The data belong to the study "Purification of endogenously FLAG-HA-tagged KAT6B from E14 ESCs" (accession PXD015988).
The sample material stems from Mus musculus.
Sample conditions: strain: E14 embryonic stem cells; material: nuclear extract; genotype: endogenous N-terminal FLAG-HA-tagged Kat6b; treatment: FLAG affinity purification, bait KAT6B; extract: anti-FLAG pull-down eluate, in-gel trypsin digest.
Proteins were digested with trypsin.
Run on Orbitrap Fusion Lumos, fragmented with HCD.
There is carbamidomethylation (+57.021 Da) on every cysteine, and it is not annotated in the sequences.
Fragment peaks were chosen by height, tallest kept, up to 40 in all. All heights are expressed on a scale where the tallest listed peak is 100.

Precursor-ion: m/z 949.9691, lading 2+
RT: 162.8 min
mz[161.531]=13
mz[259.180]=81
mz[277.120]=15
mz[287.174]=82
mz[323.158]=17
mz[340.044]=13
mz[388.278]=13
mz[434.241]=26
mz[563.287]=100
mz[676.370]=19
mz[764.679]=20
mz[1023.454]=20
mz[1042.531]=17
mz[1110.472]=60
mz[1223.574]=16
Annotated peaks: {"a(2)": 259.18, "internal FE": 277.12, "b(2)": 287.17, "b(3)": 434.24, "b(4)": 563.29, "b(5)": 676.37, "y(8)": 1023.45, "y(9)": 1110.47, "y(10)": 1223.57}
Putative IDs:
1. (+26)-FLFEILSSFDNEQQR	uncertain, 40%
2. none of these	uncertain, 60%